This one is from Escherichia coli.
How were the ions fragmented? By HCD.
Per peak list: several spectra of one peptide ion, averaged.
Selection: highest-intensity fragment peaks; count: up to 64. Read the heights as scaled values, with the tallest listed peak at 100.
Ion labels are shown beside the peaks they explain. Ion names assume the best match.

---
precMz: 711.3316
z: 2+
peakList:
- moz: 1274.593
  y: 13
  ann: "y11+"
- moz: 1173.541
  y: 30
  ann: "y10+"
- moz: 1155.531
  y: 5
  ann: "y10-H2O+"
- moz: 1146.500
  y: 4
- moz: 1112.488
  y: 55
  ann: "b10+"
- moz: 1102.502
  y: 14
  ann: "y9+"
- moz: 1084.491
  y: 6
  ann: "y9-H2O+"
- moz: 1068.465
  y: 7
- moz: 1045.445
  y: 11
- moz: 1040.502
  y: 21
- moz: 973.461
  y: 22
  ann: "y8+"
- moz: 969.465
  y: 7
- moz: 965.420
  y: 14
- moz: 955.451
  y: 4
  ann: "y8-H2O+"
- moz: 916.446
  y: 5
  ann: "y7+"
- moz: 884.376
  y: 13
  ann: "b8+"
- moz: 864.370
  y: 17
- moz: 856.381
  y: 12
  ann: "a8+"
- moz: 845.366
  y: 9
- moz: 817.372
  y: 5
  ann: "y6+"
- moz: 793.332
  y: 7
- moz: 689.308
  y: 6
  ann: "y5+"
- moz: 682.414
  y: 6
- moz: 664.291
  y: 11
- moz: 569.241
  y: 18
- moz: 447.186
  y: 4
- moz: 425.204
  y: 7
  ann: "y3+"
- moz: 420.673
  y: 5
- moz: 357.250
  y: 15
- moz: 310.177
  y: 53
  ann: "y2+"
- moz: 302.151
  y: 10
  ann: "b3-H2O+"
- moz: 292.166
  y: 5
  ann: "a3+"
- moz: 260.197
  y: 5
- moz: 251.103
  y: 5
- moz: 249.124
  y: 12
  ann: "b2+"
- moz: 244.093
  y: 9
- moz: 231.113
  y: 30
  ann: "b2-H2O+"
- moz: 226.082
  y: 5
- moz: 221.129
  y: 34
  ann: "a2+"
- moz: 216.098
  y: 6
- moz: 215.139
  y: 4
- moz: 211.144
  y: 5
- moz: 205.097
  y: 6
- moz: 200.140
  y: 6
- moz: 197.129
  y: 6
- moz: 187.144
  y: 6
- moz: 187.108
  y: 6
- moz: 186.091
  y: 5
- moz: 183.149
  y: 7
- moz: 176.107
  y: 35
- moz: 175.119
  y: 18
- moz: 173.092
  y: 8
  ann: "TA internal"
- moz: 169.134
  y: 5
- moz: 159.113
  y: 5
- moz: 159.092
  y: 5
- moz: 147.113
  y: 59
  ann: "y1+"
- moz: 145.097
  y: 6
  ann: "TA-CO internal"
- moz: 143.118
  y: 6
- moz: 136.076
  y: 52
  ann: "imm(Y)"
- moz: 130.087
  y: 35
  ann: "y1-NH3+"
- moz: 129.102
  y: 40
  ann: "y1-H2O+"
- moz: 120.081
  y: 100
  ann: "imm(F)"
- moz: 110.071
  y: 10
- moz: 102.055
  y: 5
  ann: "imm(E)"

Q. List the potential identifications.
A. FTAEGVQEIDYK and a sodium ion in place of a proton (+21.982 Da), position not fixed by the fragments, 99%